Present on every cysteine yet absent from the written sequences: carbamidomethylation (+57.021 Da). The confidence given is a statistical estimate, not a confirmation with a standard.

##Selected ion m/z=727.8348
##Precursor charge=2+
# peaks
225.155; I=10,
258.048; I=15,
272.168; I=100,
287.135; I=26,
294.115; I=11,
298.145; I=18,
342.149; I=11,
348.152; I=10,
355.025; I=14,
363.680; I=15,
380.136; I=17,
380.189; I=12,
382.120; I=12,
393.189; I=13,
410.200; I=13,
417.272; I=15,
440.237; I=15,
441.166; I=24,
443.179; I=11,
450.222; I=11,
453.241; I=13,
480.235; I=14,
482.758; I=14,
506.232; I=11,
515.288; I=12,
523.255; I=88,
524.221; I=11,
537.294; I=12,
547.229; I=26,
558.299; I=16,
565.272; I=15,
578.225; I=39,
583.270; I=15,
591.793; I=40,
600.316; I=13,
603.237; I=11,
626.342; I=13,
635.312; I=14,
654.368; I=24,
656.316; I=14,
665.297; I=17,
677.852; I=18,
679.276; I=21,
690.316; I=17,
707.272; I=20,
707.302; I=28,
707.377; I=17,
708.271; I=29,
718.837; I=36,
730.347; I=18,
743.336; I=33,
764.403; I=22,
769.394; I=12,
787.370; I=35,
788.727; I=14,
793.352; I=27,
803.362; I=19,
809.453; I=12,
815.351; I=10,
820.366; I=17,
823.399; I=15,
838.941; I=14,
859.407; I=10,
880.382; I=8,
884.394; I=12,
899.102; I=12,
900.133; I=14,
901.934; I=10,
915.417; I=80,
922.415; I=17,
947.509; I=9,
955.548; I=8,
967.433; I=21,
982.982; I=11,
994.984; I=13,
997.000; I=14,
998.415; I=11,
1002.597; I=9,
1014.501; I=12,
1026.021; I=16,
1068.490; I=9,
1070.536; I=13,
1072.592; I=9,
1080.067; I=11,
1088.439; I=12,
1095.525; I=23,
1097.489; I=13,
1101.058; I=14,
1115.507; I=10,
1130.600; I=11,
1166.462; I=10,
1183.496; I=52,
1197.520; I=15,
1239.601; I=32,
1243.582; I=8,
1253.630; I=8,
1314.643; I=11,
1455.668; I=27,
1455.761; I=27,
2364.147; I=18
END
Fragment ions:
272.168  y2
441.166  b5
565.272  y9^2
578.225  b6
635.312  y5
679.276  a7
707.272  b7
718.837  parent-H2O^2
820.366  b8
967.433  b9
1014.501  y8
1068.490  b10
1166.462  b11-NH3
1183.496  b11
1243.582  y10
Match: PGGNDHEIFTDPR
Confidence in the match: 99%
Not ruled out: none found
Modified residues: none
Chemical formula: C62H91N19O22
Calculated mass: 1453.6586 Da
Precursor neutral mass: 1453.655 Da
Specificity: one end was not made by the enzyme

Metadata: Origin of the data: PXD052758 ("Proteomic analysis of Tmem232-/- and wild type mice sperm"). The sample analysed here came from Mus musculus. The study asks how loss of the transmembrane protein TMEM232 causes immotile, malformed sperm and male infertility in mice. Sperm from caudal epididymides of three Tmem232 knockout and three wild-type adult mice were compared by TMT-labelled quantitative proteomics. Sample details: material: sperm from caudal epididymis; time: 8 weeks old; multiplexed genotypes: Tmem232 knockout and wild type. Cleaved with trypsin. Instrument used: timsTOF Pro. Peaks come from MaxQuant's processed lists, in which most multiply charged fragments are given as 1+.